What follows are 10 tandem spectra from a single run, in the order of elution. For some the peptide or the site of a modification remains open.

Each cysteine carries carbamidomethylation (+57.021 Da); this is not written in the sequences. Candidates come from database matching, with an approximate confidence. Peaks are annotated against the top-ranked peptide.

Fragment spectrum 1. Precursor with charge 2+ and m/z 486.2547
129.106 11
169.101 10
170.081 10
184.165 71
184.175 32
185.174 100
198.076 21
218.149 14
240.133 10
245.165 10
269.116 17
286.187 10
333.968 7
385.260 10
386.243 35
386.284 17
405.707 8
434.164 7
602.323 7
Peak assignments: no assignments
Best candidate: unassigned

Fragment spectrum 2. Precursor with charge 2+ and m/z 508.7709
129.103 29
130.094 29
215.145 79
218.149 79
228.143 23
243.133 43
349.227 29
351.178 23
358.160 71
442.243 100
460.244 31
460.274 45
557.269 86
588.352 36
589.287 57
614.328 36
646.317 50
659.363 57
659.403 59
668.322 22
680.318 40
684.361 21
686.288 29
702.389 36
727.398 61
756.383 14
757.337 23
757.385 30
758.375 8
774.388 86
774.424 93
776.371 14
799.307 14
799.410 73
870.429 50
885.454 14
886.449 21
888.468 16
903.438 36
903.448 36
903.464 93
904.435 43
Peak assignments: no assignments
Best candidate: unidentified

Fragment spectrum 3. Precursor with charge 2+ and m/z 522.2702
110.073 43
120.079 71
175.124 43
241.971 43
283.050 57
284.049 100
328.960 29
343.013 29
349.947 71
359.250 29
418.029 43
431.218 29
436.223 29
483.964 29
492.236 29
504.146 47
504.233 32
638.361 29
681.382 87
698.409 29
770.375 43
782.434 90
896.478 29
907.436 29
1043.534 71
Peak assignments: no assignments
Best candidate: no confident match

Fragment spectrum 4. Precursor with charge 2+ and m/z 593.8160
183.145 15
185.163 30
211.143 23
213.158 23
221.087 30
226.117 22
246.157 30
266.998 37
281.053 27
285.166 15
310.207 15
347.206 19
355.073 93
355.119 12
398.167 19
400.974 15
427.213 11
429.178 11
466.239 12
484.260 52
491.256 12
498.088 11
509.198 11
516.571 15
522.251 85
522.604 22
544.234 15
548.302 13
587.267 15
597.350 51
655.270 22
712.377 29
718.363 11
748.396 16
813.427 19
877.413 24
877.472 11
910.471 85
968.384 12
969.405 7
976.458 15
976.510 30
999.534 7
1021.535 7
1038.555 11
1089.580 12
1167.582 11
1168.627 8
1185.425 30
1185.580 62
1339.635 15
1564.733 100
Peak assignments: no assignments
Best candidate: no reliable match

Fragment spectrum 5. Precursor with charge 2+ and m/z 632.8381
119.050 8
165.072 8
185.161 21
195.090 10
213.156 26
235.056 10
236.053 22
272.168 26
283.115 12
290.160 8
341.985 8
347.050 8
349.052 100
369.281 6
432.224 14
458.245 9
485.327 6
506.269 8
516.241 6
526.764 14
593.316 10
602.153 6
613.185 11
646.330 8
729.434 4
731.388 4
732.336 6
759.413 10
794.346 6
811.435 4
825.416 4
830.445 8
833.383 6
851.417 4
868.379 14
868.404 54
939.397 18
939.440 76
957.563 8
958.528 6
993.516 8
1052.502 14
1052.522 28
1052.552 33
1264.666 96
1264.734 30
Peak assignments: no assignments
Best candidate: unidentified

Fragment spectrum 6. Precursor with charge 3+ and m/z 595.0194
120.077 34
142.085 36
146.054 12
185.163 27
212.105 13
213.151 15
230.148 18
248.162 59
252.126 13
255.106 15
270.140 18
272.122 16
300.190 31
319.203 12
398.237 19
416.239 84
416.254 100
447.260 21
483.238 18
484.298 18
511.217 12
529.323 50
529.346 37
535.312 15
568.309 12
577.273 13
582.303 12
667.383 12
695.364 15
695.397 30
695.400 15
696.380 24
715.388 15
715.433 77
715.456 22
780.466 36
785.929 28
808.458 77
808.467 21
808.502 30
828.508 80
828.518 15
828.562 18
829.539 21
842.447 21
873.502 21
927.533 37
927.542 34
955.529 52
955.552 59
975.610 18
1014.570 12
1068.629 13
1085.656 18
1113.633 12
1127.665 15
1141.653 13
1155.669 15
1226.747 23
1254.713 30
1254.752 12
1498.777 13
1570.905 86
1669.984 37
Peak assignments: no assignments
Best candidate: unassigned

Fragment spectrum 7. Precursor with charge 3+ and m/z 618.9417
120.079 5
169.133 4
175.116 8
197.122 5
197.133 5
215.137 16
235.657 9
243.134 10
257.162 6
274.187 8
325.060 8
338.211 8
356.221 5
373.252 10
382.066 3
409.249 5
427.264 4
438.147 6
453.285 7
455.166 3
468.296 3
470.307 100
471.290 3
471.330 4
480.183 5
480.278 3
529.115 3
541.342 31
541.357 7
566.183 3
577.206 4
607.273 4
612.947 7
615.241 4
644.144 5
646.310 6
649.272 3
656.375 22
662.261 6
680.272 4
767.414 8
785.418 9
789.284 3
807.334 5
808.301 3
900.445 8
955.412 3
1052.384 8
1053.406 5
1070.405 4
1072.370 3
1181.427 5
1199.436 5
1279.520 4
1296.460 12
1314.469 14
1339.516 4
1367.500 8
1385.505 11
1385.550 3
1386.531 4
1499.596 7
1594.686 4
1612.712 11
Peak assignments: no assignments
Best candidate: no peptide assigned

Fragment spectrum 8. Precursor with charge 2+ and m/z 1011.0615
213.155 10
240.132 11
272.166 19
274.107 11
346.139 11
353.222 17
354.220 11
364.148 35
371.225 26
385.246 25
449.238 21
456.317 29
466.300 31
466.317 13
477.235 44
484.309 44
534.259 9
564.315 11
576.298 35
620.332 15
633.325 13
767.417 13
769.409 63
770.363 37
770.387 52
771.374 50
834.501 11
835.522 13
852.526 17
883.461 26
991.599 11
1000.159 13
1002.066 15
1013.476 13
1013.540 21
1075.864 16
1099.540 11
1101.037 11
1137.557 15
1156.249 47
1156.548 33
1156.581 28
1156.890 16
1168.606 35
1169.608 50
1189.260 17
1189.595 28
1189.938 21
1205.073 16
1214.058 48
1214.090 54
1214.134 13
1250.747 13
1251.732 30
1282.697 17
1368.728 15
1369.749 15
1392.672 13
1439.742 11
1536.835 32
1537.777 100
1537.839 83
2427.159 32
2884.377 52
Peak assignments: no assignments
Best candidate: no confident match

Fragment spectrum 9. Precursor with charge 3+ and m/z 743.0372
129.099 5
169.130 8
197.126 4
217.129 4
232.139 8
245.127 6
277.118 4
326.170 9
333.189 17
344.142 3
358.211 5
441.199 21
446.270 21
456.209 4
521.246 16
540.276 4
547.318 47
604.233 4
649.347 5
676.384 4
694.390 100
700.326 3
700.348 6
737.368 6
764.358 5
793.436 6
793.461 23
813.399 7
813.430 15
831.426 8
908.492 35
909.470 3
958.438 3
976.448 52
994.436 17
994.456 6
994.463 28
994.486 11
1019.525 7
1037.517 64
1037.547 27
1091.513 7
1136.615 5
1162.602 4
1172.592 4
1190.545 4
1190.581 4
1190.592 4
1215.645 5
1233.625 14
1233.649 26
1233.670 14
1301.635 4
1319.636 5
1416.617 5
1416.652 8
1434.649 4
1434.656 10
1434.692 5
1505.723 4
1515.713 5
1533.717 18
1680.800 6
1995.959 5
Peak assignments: no assignments
Best candidate: unidentified

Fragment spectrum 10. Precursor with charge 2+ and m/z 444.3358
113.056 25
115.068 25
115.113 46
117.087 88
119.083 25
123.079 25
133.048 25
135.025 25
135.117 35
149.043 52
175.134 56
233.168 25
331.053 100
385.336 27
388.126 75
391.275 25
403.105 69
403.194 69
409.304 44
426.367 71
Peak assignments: no assignments
Best candidate: no confident match

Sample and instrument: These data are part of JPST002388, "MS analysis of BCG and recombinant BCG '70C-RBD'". Conditions of this sample: organism: Mycobacterium bovis BCG; medium: Sauton medium; extract: SDS-PAGE gel band, in-gel trypsin digest. Digestion protease: trypsin. Source instrument: TripleTOF 5600.